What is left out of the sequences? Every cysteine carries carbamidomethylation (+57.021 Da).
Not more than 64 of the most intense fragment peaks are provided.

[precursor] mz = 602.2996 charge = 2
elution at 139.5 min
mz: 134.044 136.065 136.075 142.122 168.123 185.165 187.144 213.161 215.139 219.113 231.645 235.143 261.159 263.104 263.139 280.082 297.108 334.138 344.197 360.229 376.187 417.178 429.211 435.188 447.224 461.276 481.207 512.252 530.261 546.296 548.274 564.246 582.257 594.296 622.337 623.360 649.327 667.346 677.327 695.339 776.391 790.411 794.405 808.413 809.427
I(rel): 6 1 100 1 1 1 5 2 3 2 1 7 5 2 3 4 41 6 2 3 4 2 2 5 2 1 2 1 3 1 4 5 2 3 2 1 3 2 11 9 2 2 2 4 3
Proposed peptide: ITFADFLVYD
Confidence: near certain
Modifications: none | Theoretical neutral mass: 1202.5859 Da | Mass error: -1.1 ppm | Matched intensity: 84% | Backbone bonds with an ion: 5 of 9 | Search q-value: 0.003 | Neutral mass: 1202.585 Da | Specificity: one end was not made by the enzyme | Residues whose order the peaks leave open: I1-T2, F3-D5, L7-V8
Assignments: 134.044 -> y1 +D; 297.108 -> y2 +Y; 215.139 -> b2 +IT; 548.274 -> b5 +FAD; 695.339 -> b6 +F; 344.197 -> b3-H2O; 530.261 -> b5-H2O; 677.327 -> b6-H2O; 790.411 -> b7-H2O; 187.144 -> a2; 667.346 -> a6; 185.165 -> int(LV-CO); 213.161 -> int(LV); 219.113 -> int(FA); 235.143 -> int(VY-CO); 261.159 -> int(FL); 263.104 -> int(DF); 263.139 -> int(VY); 334.138 -> int(FAD); 360.229 -> int(FLV); 376.187 -> int(DFL); 435.188 -> int(TFAD); 447.224 -> int(ADFL); 481.207 -> int(FADF); 136.075 -> imm. Y

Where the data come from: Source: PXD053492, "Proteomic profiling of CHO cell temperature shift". Origin (species): Cricetulus griseus. Conditions of this sample: strain: CHO-K1 (monoclonal antibody producing); material: cells; medium: SFM-II; treatment: 37 °C (no shift). Digestion of the proteins employed trypsin. The instrument in this experiment was Orbitrap Eclipse; ions were fragmented by HCD.